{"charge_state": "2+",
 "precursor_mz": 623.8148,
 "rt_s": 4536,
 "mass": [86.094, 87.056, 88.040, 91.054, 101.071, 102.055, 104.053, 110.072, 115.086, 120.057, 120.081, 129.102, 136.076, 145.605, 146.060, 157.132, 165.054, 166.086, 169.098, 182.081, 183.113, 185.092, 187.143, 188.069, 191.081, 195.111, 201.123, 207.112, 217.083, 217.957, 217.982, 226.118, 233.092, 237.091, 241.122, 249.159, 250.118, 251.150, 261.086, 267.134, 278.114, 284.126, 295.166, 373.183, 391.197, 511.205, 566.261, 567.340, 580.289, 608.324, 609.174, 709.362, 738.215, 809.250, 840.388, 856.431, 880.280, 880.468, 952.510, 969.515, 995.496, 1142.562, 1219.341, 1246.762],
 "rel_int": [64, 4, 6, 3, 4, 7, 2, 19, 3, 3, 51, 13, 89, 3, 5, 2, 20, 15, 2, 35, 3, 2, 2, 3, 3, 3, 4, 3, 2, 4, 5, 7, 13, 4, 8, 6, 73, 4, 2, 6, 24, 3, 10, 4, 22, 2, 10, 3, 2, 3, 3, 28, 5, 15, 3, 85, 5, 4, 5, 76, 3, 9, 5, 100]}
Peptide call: NYLFTRGQTF (confidence 99%)
Modifications: none | Calculated mass: 1245.6142 Da | Mass error: +0.7 ppm | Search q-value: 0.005 | Measured neutral mass: 1245.615 Da
Assigned peaks:
87.056	a1
101.071	Q immonium
120.081	F immonium
136.076	Y immonium
166.086	y1
250.118	a2
261.086	b2-NH3
267.134	y2
278.114	b2
373.183	b3-H2O
391.197	b3
709.362	y6
856.431	y7
969.515	y8

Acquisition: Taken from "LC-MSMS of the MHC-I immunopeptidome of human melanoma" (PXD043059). The material is from Homo sapiens. The sample: extract: MHC class I immunoprecipitated peptides. No digest: the peptides were measured without adding a protease. The mass spectrometer was orbitrap.